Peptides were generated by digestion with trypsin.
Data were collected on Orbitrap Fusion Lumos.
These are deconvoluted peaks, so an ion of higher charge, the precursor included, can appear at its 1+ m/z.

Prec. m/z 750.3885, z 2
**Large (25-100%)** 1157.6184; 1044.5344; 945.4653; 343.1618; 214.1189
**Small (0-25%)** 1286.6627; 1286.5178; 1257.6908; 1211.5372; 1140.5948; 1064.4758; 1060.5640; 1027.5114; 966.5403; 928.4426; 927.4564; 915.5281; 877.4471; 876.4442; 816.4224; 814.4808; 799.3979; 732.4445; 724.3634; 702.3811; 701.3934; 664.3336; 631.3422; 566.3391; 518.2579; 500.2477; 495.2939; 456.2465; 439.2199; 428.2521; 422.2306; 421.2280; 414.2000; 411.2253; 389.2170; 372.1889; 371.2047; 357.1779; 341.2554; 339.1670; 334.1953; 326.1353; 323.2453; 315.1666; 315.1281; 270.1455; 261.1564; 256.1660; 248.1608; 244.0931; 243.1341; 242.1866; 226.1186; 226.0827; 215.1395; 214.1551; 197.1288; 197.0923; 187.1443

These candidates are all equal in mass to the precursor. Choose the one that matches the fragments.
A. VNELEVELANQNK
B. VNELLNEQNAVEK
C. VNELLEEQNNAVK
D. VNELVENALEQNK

Choice D, VNELVENALEQNK.

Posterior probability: 0.99
Labelled peaks: b2-NH3 at 197.0923; b2 at 214.1189; int. EL-CO at 215.1395; int. NE-H2O at 226.0827; int. EL at 243.1341; int. NE at 244.0931; y2 at 261.1564; int. ENA at 315.1281; a3 at 315.1666; b3-NH3 at 326.1353; int. NEL-H2O at 339.1670; b3 at 343.1618; int. NEL at 357.1779; y3-H2O at 371.2047; y3-NH3 at 372.1889; y3 at 389.2170; int. VENA at 414.2000; a4 at 428.2521; b4-NH3 at 439.2199; b4 at 456.2465; y4-H2O at 500.2477; y4 at 518.2579; y5 at 631.3422; y6 at 702.3811; y7-NH3 at 799.3979; y7 at 816.4224; y8-H2O at 927.4564; y8-NH3 at 928.4426; y8 at 945.4653; y9-NH3 at 1027.5114; y9 at 1044.5344; y10-NH3 at 1140.5948; y10 at 1157.6184; y11 at 1286.6627